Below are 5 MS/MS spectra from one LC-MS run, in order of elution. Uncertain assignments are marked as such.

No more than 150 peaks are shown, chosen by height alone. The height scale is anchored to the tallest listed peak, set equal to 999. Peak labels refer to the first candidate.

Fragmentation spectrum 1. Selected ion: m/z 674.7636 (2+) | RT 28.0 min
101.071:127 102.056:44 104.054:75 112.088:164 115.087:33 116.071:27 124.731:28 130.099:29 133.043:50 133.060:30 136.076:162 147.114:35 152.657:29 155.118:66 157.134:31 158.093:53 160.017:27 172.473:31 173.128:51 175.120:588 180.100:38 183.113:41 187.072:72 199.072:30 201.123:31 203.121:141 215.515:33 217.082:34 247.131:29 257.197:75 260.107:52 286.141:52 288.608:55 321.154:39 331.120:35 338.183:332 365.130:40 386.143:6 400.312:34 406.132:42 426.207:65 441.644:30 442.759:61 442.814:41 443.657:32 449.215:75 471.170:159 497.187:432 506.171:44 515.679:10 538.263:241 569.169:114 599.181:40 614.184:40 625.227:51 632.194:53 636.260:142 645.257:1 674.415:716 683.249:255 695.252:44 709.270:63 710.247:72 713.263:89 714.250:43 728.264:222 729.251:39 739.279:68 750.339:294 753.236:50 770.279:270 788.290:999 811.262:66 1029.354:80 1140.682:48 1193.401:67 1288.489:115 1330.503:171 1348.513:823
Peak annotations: {"101.071": "imm(Q)", "102.056": "imm(E)", "104.054": "imm(M)", "112.088": "imm(R-NH3)", "136.076": "imm(Y)", "158.093": "y(1)-NH3", "175.120": "y(1)", "203.121": "a(2)", "321.154": "y(2)-NH3", "338.183": "y(2)", "449.215": "y(3)-H2O", "538.263": "y(4)", "599.181": "b(5)", "625.227": "y(10)(2+)", "636.260": "y(5)-NH3", "750.339": "y(6)", "811.262": "b(7)", "1348.513": "parent"}
Best hit: VMQSDPDAEYR plus a calcium ion in place of two protons (+37.947 Da), site not determined
How sure: probable
From protein: Flagellar filament outer layer protein FlaA (FUT82_03550, A0A0B7GV46)
Position in protein: 72-82

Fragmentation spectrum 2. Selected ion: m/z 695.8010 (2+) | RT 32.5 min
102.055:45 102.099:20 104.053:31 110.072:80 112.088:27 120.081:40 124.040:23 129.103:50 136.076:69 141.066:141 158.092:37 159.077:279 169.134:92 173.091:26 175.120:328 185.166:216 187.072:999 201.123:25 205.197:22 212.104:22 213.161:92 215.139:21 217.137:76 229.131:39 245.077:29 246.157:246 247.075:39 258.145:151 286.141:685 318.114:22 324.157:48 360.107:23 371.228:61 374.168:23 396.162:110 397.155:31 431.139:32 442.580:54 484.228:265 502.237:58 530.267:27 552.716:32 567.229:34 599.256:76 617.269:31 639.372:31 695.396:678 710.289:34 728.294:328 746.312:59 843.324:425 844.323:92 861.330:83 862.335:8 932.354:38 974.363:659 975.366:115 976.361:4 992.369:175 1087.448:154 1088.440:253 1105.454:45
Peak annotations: {"102.055": "imm(E)", "104.053": "imm(M)", "112.088": "imm(R-NH3)", "136.076": "imm(Y)", "158.092": "y(1)-NH3", "159.077": "a(2)", "175.120": "y(1)", "185.166": "int(VI-CO)", "187.072": "b(2)", "213.161": "int(VI)", "229.131": "y(2)-NH3", "245.077": "int(DE)", "246.157": "y(2)", "247.075": "int(MD)", "258.145": "a(3)", "286.141": "b(3)", "530.267": "b(5)", "599.256": "y(5)-H2O", "617.269": "y(5)", "728.294": "y(6)-H2O", "746.312": "y(6)", "843.324": "y(7)-H2O", "844.323": "y(7)-H2O isotope", "974.363": "y(8)-H2O", "975.366": "y(8)-H2O isotope", "1087.448": "y(9)-H2O", "1088.440": "y(9)-NH3", "1105.454": "y(9)"}
Best hit: GEVIMDEDAYAR + a sodium ion in place of a proton (+21.982 Da) (site open)
How sure: probable
From protein: Lipoprotein (TPHV1_70014, A0A0B7H2G2)
Position in protein: 119-130

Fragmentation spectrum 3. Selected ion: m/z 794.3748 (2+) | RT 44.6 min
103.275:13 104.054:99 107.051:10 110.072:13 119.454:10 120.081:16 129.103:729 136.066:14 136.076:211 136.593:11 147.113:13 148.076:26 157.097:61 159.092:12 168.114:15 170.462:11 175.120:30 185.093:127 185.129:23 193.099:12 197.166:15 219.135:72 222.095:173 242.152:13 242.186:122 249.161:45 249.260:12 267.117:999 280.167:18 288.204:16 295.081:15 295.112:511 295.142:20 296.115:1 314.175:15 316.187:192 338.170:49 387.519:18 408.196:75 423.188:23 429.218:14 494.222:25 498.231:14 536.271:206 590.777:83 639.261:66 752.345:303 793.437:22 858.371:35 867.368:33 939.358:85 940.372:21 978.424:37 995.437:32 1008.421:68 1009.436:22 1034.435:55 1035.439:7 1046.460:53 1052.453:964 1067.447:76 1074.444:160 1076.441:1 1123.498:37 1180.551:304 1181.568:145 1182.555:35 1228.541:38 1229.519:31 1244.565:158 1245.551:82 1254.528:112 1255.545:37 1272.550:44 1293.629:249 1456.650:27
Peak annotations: {"104.054": "imm(M)", "136.076": "imm(Y)", "157.097": "int(PS-CO)", "185.093": "int(PS)", "219.135": "y(2)", "242.186": "int(LK)", "267.117": "a(2)", "295.112": "b(2)", "296.115": "b(2) isotope", "316.187": "y(3)", "408.196": "b(3)", "590.777": "y(11)(2+)", "752.345": "y(7)", "867.368": "y(8)", "995.437": "y(9)", "1034.435": "y(10)-H2O", "1035.439": "y(10)-H2O isotope", "1046.460": "a(9)", "1052.453": "y(10)", "1074.444": "b(9)", "1180.551": "y(11)", "1244.565": "a(11)", "1254.528": "b(11)-H2O", "1272.550": "b(11)", "1293.629": "y(12)", "1456.650": "b(13)"}
Best hit: MYLKGQDSEPTPSL + a sodium ion in place of a proton (+21.982 Da) (site open)
How sure: probable

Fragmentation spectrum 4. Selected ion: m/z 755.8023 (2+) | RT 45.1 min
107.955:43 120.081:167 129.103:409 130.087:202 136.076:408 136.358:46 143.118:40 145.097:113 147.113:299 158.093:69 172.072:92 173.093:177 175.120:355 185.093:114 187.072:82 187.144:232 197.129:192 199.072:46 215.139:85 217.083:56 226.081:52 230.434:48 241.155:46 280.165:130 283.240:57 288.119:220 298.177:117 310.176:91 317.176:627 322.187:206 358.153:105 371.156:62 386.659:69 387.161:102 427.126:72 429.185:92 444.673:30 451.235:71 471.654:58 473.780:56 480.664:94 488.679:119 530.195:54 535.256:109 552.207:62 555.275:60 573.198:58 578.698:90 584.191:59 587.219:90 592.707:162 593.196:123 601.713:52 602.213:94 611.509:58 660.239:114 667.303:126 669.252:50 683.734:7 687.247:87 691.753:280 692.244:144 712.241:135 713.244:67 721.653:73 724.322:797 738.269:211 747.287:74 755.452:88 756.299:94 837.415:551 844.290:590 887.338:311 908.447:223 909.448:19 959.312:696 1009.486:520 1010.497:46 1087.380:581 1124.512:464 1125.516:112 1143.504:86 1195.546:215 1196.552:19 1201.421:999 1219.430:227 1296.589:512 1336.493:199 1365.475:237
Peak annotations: {"129.103": "y(1)-H2O", "130.087": "y(1)-NH3", "136.076": "imm(Y)", "147.113": "y(1)", "172.072": "b(2)", "310.176": "y(2)", "358.153": "b(3)", "429.185": "b(4)", "535.256": "y(4)-NH3", "667.303": "y(5)", "747.287": "parent-NH3(2+)", "844.290": "b(7)", "959.312": "b(8)", "1087.380": "b(9)", "1201.421": "b(10)"}
Best hit: NGWAVYDDQNYK plus a calcium ion in place of two protons (+37.947 Da), site not determined
How sure: probable

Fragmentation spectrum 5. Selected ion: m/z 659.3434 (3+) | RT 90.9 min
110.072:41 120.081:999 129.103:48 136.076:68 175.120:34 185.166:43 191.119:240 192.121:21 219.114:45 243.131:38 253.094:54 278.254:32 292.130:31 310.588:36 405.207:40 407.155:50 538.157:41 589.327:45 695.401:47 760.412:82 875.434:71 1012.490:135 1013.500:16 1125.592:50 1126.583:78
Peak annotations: {"110.072": "imm(H)", "120.081": "imm(F)", "175.120": "y(1)", "191.119": "a(2)", "192.121": "a(2) isotope", "219.114": "b(2)", "253.094": "int(HD)", "292.130": "int(SFG)", "407.155": "int(DSFG)", "760.412": "y(6)", "875.434": "y(7)", "1012.490": "y(8)", "1013.500": "y(8) isotope", "1125.592": "y(9)"}
Best hit: FADSFGILIHDAW[Oxidation]QALR
How sure: outside chance

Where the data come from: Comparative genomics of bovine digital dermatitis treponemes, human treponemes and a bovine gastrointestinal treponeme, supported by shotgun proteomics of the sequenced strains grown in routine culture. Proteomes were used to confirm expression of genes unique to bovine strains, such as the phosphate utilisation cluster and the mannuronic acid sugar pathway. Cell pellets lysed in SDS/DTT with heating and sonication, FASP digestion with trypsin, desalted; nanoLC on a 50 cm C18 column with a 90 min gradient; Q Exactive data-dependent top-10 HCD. Conditions of this sample: material: cell pellet. Peptides were generated by digestion with trypsin. Acquired on Q Exactive.